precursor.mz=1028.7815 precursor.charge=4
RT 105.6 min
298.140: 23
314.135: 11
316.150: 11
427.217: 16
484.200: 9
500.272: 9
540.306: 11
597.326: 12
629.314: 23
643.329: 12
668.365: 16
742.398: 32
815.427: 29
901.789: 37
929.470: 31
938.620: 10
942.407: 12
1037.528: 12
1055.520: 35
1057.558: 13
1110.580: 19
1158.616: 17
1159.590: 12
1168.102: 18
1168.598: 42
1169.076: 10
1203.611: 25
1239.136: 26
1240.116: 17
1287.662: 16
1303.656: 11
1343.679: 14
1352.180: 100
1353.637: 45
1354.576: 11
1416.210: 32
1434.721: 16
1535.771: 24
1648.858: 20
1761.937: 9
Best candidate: VTDLAELPSEILGAPEAADTDLEILTFETKNPTELAER, probability 0.90
Modified residues: none
Formula: C180H291N43O66
Calculated mass: 4111.0736 Da
Precursor error: +5.7 ppm
Explained intensity: 83%
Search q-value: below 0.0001
Protein: HECT domain E3 ubiquitin protein ligase 4 (Hectd4, E9Q2E4)
Position in protein: 40-77
Species: Mus musculus
Measured neutral mass: 4111.097 Da
Order not fixed by the main ion series: V1-D3, L4-A5, P8-E10, G13-A14, T20-E23, P32-R38
Interpreted peaks: 298.140 b3-18; 314.135 int(PSE); 316.150 b3; 427.217 int(ELPS); 500.272 b5; 540.306 int(PSEIL); 597.326 int(PSEILG); 629.314 b6; 742.398 b7; 815.427 y7; 901.789 y24^3; 929.470 y8; 1037.528 b10-18; 1055.520 b10; 1057.558 y9; 1110.580 y19^2; 1158.616 y10; 1159.590 y20-17^2; 1168.102 y20^2; 1168.598 b11; 1203.611 y21^2; 1239.136 y22^2; 1287.662 y11; 1303.656 y23^2; 1343.679 y24-17^2; 1352.180 y24^2; 1416.210 y26^2; 1434.721 y12; 1535.771 y13; 1648.858 y14; 1761.937 y15

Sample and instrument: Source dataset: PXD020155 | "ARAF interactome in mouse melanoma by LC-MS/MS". Sample species: Mus musculus. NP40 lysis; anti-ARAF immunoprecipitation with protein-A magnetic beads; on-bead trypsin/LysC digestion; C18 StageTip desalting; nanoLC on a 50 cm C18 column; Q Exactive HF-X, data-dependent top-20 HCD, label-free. Sample conditions: strain: NRAS-mutated mouse melanoma cells; material: cultured melanoma cells; medium: HAM F-12 with 10% fetal bovine serum; extract: anti-ARAF immunoprecipitation, on-bead tryptic digest. The sample was digested using trypsin. Instrument used: Q Exactive HF-X. Fragmentation used: HCD.